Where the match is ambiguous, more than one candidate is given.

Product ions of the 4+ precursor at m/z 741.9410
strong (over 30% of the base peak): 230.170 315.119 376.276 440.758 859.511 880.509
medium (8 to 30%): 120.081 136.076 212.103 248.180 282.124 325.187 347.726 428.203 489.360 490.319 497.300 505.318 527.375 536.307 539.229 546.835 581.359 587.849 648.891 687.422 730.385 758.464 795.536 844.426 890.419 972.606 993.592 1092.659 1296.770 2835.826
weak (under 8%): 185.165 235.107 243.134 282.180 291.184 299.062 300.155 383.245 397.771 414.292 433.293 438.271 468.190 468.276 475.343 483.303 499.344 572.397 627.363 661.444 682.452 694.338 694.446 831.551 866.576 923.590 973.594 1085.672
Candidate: [TMT6plex]-HTILADIVISAAGIPNLITADM[Oxidation]IK[TMT6plex] 90%
Elemental formula: C128[13C]8H232N30[15N]2O38S
From protein: Bifunctional methylenetetrahydrofolate dehydrogenase/cyclohydrolase, mitochondrial (MTHFD2, P13995)
Residues whose order the peaks leave open: H1-T2, I9-M22
Labelled peaks: intact tag = 230.170 | b3-H2O++ = 282.180 | b3++ = 291.184 | internal-LAD = 300.155 | internal-IPN = 325.187 | b4++ = 347.726 | y1 = 376.276 | b5++ = 383.245 | internal-IPNL = 438.271 | b6++ = 440.758 | b2 = 468.276 | y2 = 489.360 | b7++ = 497.300 | b8++ = 546.835 | y3-CH4SO = 572.397 | b3 = 581.359 | y4-CH4SO = 687.422 | b4 = 694.446 | y5-CH4SO = 758.464 | y6-CH4SO = 859.511 | b6 = 880.509 | b7 = 993.592 | y8-CH4SO = 1085.672 | b8 = 1092.659 | y10-CH4SO = 1296.770

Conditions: The sample material stems from Homo sapiens. Sample details: material: lung tissue; clinical group: never-smoker lung adenocarcinoma without EGFR or ALK alteration; extract: tryptic peptides, high-pH reversed-phase fraction, global proteome; fraction: 8. The protein sample was treated with trypsin for digestion. For these measurements the instrument was Q Exactive and fragmentation was done by HCD.